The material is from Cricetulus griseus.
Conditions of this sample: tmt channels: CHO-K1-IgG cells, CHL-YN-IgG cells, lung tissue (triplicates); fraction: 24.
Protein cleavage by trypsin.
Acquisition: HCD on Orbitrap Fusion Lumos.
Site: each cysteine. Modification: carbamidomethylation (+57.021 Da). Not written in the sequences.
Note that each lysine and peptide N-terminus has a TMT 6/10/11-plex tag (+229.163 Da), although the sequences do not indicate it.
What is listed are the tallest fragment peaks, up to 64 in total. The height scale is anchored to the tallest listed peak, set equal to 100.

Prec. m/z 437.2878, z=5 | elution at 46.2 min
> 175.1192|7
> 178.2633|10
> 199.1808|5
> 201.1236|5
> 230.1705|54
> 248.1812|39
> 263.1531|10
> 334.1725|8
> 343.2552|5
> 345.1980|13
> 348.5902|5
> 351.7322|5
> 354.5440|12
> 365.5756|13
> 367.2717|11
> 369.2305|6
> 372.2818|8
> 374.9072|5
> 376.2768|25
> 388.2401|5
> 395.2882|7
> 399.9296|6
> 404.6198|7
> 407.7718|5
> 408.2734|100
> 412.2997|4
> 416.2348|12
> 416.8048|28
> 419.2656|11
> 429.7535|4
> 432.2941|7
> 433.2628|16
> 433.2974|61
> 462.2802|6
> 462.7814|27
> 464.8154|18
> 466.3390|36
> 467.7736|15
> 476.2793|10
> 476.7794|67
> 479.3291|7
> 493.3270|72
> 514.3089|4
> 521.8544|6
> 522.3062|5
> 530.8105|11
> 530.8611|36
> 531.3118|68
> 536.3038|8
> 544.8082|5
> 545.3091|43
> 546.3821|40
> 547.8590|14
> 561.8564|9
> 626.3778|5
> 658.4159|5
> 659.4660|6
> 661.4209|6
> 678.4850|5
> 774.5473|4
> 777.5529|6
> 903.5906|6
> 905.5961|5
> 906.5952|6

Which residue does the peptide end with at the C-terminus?
Lysine [K].

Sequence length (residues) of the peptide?
Length: 11 residues.

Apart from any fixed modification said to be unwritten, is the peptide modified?
No, none.

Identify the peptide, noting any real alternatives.
LKDIGHEVVKK
Estimated confidence: near certain

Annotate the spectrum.
b3++ = 408.2734, b5++ = 493.3270, intact tag = 230.1705, y5++ = 530.8611, y4++ = 466.3390, y3++ = 416.8048, y1 = 376.2768, b4++ = 464.8154, y2++ = 367.2717, b6++ = 561.8564, y6+++ = 399.9296, y5-H2O++ = 521.8544, b1 = 343.2552, b6+++ = 374.9072, b7++ = 626.3778

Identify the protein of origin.
Peroxisomal multifunctional enzyme type 2 (H671_2g5588, A0A061IM51), residues 674 to 684 (shared; other genes: 3).